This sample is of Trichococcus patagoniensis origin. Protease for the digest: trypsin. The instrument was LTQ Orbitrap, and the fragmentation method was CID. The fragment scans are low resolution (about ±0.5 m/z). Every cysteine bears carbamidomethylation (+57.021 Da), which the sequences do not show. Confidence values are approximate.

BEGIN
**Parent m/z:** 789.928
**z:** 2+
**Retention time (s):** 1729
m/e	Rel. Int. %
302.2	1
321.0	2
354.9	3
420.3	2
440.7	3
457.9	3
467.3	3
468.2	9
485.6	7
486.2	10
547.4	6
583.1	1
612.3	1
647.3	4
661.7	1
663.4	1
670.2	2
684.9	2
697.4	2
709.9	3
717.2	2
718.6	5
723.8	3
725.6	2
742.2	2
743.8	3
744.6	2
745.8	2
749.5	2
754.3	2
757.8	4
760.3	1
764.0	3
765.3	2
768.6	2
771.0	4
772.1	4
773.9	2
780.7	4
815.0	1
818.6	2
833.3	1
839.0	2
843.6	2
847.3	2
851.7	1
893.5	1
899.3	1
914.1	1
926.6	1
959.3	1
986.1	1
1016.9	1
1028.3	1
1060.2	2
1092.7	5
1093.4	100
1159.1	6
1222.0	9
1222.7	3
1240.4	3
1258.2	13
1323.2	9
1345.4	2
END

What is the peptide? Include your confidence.
AALTEPSYVQVVSSK
Confidence: secure

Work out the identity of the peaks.
321.0 is y3, 468.2 is b5-H2O, 486.2 is b5, 547.4 is y10++, 647.3 is y6, 670.2 is b7, 1093.4 is y10, 1240.4 is b12-H2O, 1323.2 is y12

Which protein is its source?
N-acetylmuramoyl-L-alanine amidase (C8U37_102149, A0A2T5IQF5), residues 457 to 471.

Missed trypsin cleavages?
No site was missed.